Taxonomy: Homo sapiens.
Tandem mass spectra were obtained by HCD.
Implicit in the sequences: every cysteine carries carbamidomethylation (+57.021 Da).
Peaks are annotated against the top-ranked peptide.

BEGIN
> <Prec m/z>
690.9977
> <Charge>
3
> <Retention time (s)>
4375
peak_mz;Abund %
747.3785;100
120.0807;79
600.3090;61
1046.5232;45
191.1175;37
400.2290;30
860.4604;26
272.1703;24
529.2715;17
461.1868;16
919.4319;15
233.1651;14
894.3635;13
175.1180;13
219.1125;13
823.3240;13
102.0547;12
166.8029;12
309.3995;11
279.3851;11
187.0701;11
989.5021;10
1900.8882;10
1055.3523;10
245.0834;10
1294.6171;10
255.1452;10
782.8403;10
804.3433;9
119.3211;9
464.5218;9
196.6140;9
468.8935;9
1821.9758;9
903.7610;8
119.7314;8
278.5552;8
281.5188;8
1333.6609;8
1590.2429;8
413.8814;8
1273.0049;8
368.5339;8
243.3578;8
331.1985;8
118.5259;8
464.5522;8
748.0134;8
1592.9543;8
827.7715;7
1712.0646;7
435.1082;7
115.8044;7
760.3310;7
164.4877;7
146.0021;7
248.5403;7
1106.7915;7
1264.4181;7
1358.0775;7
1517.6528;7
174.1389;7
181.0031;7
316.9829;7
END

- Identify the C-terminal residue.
  Arginine [R].

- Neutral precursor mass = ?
  2069.971 Da, i.e. (m/z − 1.00728) × 3.

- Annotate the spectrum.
  102.0547 is immonium E | 120.0807 is immonium F | 175.1180 is y1 | 187.0701 is internal DA | 191.1175 is a2 | 219.1125 is b2 | 255.1452 is y2-NH3 | 272.1703 is y2 | 400.2290 is y3 | 529.2715 is y4 | 600.3090 is y5 | 747.3785 is y6 | 823.3240 is b8-H2O | 860.4604 is y7 | 894.3635 is b9-H2O | 989.5021 is y8 | 1046.5232 is y9

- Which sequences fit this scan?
  1. AFTGDAYDAIGELFAEQPR (near certain, 99%)

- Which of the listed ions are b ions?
  b2.

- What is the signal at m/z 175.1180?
  The m/z 175.1180 peak is y1, meaning the last residue (R), charge 1+.

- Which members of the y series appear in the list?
  y1, y2, y3, y4, y5, y6, y7, y8 and y9.

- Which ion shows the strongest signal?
  Ion y6 is the peak at m/z 747.3785: the last 6 residues (FAEQPR), charge 1+.